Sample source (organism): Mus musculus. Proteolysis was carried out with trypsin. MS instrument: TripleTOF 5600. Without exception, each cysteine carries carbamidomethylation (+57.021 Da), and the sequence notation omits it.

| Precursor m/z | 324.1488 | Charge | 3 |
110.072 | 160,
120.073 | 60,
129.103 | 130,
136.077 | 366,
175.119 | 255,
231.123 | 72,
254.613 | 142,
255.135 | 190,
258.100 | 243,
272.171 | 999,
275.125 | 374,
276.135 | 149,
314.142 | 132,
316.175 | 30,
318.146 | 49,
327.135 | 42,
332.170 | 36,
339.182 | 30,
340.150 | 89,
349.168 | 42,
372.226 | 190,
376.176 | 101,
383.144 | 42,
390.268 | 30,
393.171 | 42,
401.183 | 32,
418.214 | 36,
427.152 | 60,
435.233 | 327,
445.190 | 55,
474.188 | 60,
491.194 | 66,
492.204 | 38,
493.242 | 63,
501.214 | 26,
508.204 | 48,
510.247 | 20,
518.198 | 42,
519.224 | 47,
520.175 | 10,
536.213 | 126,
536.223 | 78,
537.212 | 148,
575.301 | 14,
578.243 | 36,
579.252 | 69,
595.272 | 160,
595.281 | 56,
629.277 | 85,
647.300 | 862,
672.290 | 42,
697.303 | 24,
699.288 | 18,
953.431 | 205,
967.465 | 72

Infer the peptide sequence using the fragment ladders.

Precursor neutral mass is 969.425 Da (m/z 324.1488, charge state 3+).

y ions read from the C-terminal end; the starting point is water plus a proton (19.018):
y1 175.119: +156.101 = R
y2 272.171: +97.052 = P
y3 435.233: +163.062 = Y
y4 595.272: +160.039 = C(+57.02)
Interval from the last y ion to the full peptide (MH+): 375.16 = a gap (residues unknown)

b ladder, read from the N-terminal end, beginning with a proton (1.007):
b2 275.125: +274.118 = a gap consistent with H + H
b3 376.176: +101.051 = T
b4 536.213: +160.037 = C(+57.02)
From the last b ion to the whole peptide (MH+ - H2O): 416.21 = a gap (residues unknown)

These steps get as far as [274.118]TCYPR, leaving the gaps open.

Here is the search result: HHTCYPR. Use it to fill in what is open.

The gap of 274.118 is HH, calculated 274.118.
The whole peptide comes to 969.424 Da, against 969.425 measured.

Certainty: high, 95%
Peak identities:
- 110.072: imm(H)
- 136.077: imm(Y)
- 175.119: y1
- 272.171: y2
- 275.125: b2
- 318.146: p-H2O^3
- 340.150: y5-NH3^2
- 376.176: b3
- 418.214: y3-NH3
- 435.233: y3
- 518.198: b4-H2O
- 536.213: b4
- 578.243: y4-NH3
- 595.272: y4